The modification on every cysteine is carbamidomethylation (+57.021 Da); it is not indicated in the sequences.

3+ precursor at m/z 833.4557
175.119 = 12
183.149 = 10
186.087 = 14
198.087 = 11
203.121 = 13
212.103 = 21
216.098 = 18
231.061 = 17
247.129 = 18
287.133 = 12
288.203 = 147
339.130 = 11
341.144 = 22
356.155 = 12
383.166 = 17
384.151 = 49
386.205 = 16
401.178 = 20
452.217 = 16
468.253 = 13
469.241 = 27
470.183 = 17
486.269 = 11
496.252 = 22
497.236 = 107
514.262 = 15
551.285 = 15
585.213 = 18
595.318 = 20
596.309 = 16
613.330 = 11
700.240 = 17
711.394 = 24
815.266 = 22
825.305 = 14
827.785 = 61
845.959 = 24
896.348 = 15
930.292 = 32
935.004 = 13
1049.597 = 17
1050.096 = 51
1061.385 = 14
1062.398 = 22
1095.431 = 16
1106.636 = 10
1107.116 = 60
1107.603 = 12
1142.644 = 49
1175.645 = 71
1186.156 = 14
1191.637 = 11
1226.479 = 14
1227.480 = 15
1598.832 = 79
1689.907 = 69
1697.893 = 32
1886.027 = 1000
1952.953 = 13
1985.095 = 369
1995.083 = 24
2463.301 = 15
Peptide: QSANIVPVPNFRPPPPPSSIDLR [90%]
Explained intensity: 73%; Bonds covered: 9 of 22; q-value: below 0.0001; From protein: Uncharacterized protein (SMACR_01546, A0A8S9A0V1); Position in protein: 321-343; Protein's organism: Sordaria macrospora; Precursor neutral mass: 2497.345 Da; Residues whose order the peaks leave open: Q1-S2, P7-V8, P9-R12, P13-D21
Marked peaks: 175.119 -> y1, 186.087 -> int AN, 198.087 -> b2-H2O, 212.103 -> int PN, 216.098 -> b2, 287.133 -> b3, 288.203 -> y2, 383.166 -> b4-H2O, 384.151 -> b4-NH3, 386.205 -> y3-NH3, 401.178 -> b4, 486.269 -> a5, 496.252 -> b5-H2O, 497.236 -> b5-NH3, 514.262 -> b5, 595.318 -> b6-H2O, 596.309 -> b6-NH3, 613.330 -> b6, 711.394 -> int PVPNFR, 827.785 -> prec-NH3+++, 935.004 -> y17-NH3++, 1049.597 -> y19++, 1175.645 -> y11, 1689.907 -> y15, 1886.027 -> y17, 1985.095 -> y18
Further peaks fit a co-eluting peptide: YAAEM[Oxidation]NEAAQMPLPNEEDDDDL [z=3] - 247.129 -> y2, 825.305 -> b7, 896.348 -> b8, 1061.385 -> y9, 1226.479 -> b11

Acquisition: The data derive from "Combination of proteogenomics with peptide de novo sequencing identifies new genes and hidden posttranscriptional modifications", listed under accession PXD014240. The sample analysed here came from Sordaria macrospora. Sample conditions: strain: R19027 (wild type); genotype: wild type; genome: PRJNA391581; material: mycelium; time: 7 days; medium: BMM liquid medium; method: trypsin digestion, pH 8. Proteolysis: trypsin.